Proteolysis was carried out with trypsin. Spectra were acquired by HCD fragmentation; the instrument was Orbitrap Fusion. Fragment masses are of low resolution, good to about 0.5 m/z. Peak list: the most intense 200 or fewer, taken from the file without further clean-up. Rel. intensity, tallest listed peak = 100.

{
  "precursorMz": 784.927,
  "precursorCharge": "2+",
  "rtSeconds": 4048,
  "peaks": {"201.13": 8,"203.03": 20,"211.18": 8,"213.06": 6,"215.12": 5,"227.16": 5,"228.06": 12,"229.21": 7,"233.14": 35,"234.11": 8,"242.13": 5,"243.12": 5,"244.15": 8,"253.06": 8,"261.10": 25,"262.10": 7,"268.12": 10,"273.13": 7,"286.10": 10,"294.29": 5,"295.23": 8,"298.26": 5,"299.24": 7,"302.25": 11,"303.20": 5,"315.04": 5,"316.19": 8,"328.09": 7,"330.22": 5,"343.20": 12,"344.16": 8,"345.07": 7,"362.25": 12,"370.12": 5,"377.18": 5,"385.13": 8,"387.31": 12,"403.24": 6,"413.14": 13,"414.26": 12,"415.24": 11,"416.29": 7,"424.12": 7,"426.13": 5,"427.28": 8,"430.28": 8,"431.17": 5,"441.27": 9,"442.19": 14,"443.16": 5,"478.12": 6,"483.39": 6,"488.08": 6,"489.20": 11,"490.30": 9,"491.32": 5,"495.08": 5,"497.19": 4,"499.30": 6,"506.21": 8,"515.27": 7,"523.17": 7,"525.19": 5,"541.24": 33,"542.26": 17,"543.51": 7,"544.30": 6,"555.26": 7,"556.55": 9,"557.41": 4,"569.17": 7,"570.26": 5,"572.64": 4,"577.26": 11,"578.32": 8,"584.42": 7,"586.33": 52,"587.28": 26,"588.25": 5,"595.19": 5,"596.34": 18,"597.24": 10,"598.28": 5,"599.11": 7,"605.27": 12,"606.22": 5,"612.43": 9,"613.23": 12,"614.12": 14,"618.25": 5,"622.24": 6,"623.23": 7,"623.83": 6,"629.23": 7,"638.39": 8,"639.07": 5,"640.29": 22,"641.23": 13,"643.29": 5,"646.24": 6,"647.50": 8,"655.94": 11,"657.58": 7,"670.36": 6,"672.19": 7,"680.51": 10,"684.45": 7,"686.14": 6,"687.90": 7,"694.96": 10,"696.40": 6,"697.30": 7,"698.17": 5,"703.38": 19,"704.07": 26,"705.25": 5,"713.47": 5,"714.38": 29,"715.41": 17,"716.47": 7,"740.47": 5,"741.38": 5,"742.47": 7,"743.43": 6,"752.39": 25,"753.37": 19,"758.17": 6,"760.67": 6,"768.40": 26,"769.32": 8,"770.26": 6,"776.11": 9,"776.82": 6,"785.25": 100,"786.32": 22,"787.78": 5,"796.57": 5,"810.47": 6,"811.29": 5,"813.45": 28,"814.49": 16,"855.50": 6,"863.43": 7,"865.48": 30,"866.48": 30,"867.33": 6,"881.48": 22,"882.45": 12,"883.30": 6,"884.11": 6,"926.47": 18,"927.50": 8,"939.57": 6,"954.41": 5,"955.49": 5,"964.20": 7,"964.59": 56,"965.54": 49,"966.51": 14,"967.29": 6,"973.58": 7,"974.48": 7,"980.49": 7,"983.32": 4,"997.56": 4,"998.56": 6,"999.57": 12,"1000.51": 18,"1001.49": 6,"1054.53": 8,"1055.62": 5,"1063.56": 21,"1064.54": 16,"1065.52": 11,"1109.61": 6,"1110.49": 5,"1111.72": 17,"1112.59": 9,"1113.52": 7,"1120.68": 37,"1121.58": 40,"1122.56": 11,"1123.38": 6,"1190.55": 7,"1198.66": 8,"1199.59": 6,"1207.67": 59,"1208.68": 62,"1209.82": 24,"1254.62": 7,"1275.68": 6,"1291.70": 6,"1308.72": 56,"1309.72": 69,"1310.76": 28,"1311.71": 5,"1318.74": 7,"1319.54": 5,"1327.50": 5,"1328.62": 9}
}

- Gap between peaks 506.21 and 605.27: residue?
  Gap 99.06: valine (V), residue mass 99.07.

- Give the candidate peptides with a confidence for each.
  {"YPTSGVVLRPGFIY": "99%"}

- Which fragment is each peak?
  {"295.23": "y2", "442.19": "y3", "499.30": "y4", "596.34": "y5", "752.39": "y6", "865.48": "y7", "964.59": "y8", "1063.56": "y9", "1120.68": "y10", "1207.67": "y11", "1308.72": "y12", "261.10": "b2", "362.25": "b3", "506.21": "b5", "605.27": "b6", "973.58": "b9", "1291.70": "y12-NH3", "243.12": "b2-H2O", "1109.61": "b11-H2O", "233.14": "a2", "577.26": "a6", "776.11": "precursor-H2O 2+", "443.16": "y3 M+1", "606.22": "b6 M+1", "1064.54": "y9 M+1"}

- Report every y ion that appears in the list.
  y2, y3, y4, y5, y6, y7, y8, y9, y10, y11 and y12.